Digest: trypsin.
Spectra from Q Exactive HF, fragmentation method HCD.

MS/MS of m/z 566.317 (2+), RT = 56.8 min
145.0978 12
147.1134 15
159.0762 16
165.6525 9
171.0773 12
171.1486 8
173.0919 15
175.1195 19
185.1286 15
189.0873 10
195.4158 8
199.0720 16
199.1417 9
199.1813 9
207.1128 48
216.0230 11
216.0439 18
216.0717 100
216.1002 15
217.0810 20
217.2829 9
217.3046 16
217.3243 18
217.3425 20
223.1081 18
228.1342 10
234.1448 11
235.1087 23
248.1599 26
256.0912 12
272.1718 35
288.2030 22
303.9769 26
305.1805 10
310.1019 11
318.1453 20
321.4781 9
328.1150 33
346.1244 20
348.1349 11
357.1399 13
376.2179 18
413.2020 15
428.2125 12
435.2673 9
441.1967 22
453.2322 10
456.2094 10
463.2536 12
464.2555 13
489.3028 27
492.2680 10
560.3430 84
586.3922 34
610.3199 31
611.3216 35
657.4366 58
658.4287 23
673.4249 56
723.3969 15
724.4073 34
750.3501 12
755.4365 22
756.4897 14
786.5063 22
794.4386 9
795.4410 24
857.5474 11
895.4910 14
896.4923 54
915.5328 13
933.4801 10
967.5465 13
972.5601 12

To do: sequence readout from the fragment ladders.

The precursor at m/z 566.317, charge 2+, has a neutral mass of 1130.619 Da.

y series (read from the C-terminus; start 19.018, water plus a proton):
y1 147.1134: +128.0956 = K
y2 248.1599: +101.0465 = T
y3 376.2179: +128.0580 = Q
y4 489.3028: +113.0849 = L/I
y5 560.3430: +71.0402 = A
y6 673.4249: +113.0819 = L/I
y7 786.5063: +113.0814 = L/I
MH+ minus the last y ion: 345.12 = a gap, not read here

b series (read from the N-terminus; start 1.007, a proton):
b2 217.0810: +216.0737 = possibly D + T, or E + S
b3 346.1244: +129.0434 = E

The steps fix {216.0737}ELLALQTK, where a mass stands for residues that they leave open. Mass does not tell L from I, so L stands for either.

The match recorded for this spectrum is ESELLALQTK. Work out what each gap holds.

Gap 216.0737 -> ES (216.075)
The whole peptide comes to 1130.618 Da, against 1130.619 measured.

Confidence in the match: 99%
Fragment ions: {"y1": 147.1134, "y2": 248.1599, "y3": 376.2179, "y4": 489.3028, "y5": 560.3430, "y6": 673.4249, "y7": 786.5063, "b2": 217.0810, "b3": 346.1244, "b2-18": 199.0720, "b3-18": 328.1150, "b4-18": 441.1967, "a2": 189.0873}
Apparently also in the isolation window: YATALFSAASK, 2+, precursor 565.30. Ions: y2 234.1448, b2 235.1087, y3 305.1805, y5 463.2536, y6 610.3199, y8 794.4386, y9 895.4910